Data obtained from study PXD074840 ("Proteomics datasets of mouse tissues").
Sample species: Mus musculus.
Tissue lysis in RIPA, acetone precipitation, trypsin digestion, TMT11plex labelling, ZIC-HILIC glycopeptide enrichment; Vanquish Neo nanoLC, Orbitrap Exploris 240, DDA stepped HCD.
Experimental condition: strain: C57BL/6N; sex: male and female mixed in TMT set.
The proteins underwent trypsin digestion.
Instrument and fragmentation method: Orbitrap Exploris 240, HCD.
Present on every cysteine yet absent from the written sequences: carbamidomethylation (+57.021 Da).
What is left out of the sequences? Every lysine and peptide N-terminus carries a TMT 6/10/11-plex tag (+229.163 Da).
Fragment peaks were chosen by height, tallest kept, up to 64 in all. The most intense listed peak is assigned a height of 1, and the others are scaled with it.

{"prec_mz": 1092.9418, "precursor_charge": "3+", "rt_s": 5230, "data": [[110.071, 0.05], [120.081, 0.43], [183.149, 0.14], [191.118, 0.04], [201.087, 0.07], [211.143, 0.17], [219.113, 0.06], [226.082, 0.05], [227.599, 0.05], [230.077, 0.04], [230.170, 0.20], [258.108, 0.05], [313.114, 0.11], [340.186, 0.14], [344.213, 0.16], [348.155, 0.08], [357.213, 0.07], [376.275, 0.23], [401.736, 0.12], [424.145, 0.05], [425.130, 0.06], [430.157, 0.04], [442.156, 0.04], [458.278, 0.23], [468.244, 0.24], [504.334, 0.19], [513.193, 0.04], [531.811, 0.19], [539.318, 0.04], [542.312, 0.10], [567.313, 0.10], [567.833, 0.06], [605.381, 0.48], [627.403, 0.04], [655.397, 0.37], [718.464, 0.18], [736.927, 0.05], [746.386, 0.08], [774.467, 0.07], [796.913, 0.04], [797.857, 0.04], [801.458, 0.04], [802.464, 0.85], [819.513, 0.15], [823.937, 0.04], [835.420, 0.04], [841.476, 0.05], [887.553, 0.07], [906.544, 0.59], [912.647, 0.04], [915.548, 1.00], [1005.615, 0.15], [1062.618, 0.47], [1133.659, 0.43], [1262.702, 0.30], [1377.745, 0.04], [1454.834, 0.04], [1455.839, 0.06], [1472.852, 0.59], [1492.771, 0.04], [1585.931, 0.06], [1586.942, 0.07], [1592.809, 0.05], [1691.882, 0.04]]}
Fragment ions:
- 376.275: y1 +K
- 504.334: y2 +Q
- 605.381: y3 +T
- 718.464: y4 +L
- 819.513: y5 +T
- 906.544: y6 +S
- 1005.615: y7 +V
- 1472.852: y11
- 736.927: y11(2+)
- 1585.931: y12 +I
- 344.213: b1 +N
- 542.312: b3 +PT
- 655.397: b4 +L
- 802.464: b5 +F
- 915.548: b6 +I
- 1062.618: b7 +F
- 1133.659: b8 +A
- 1262.702: b9 +E
- 1592.809: b12 +NDT
- 1691.882: b13 +V
- 1454.834: y11-18
- 627.403: a4
- 774.467: a5
- 887.553: a6
- 183.149: IP-28 internal
- 191.118: FA-28 internal
- 201.087: AE internal
- 211.143: IP internal
- 219.113: FA internal
- 230.077: ND internal
- 258.108: EQ internal
- 340.186: PLE internal
- 348.155: FAE internal
- 430.157: AEND internal
- 468.244: PLEQ internal
- 567.313: PLEQV internal
- 120.081: Imm-F
- 230.170: cleaved tag
- 1455.839: y11-18+i
- 1586.942: y12+i
Match: NPTLFIFAENDTVIPLEQVSTLTQK, probability 0.99
Theoretical neutral mass: 3275.8059 Da | Neutral mass: 3275.804 Da | Residues the ladder does not order: P2-T3, N10-T12, P15-Q18